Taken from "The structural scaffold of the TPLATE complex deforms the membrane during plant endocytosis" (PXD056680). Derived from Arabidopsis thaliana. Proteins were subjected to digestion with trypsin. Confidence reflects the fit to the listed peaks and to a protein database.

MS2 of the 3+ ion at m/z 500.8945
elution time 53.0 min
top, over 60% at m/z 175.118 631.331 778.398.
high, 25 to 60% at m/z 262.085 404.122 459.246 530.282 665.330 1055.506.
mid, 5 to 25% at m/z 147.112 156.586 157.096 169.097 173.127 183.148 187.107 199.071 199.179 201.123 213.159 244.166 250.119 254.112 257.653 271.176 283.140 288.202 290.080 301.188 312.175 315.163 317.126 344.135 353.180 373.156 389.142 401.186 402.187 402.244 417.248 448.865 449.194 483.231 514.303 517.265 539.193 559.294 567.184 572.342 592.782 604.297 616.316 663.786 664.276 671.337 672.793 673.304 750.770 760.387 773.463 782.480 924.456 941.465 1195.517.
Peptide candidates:
#1 GVC(cam)ENYFTAFHR | 99%
Formula: C67H93N19O19S; Calculated monoisotopic mass: 1499.6616 Da; Intensity explained: 54%; Bond coverage: 10 of 11; Neutral mass: 1499.662 Da; Residues the ladder does not order: G1-V2
Peak assignments: 175.118 [y1] | 312.175 [y2] | 459.246 [y3] | 530.282 [y4] | 631.331 [y5] | 778.398 [y6] | 941.465 [y7] | 1055.506 [y8] | 592.782 [y9++] | 672.793 [y10++] | 448.865 [y10+++] | 157.096 [b2] | 317.126 [b3] | 663.786 [b11++] | 760.387 [y6-H2O] | 664.276 [y10-NH3++] | 262.085 [internal C(cam)E-CO] | 290.080 [internal C(cam)E] | 404.122 [internal C(cam)EN] | 567.184 [internal C(cam)ENY]